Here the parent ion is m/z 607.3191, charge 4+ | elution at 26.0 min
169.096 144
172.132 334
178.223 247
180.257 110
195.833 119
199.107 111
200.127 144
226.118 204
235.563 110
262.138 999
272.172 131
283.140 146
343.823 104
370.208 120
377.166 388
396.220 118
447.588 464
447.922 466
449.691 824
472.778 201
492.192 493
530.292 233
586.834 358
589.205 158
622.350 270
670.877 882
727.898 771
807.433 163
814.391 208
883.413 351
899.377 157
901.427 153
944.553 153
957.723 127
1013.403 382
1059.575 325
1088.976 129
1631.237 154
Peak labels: y(2) +PR (272.172); y(9) (944.553); y(9)++ (472.778); y(10) +D (1059.575); y(10)++ (530.292); y(11)++ +L (586.834); y(12)++ +A (622.350); y(13)++ +P (670.877); y(13)+++ (447.588); y(15)++ +GG (727.898); b(4) (370.208); b(8) (814.391); b(9) +S (901.427); b(2)-NH3 (169.096); b(9)-H2O (883.413); internal GPA (226.118); internal AGGP (283.140); y(13)+++ 13C (447.922)
Proposed sequence: KGSPVTDESAGGPALDGTATTKLPR
P(correct): 90%
Modifications: none | Matched intensity: 51% | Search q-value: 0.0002 | From protein: Integral membrane protein MviN, putative (MSMEG_6929, A0R7I5) | Protein positions: 634-658 | Stretches of unproven order: K1-P4, V5-E8, G17-L23, P24-R25

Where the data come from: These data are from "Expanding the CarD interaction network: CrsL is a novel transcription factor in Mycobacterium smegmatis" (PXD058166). The sample material stems from Mycolicibacterium smegmatis. Experimental condition: material: cells; genotype: wild type (untagged); time: stationary phase (24 h); medium: Middlebrook 7H9 with 0.2% glycerol and 0.05% Tween 80; extract: anti-FLAG immunoprecipitation eluate. Cleavage enzyme: trypsin. Recorded with HCD fragmentation (instrument: Orbitrap Fusion Lumos).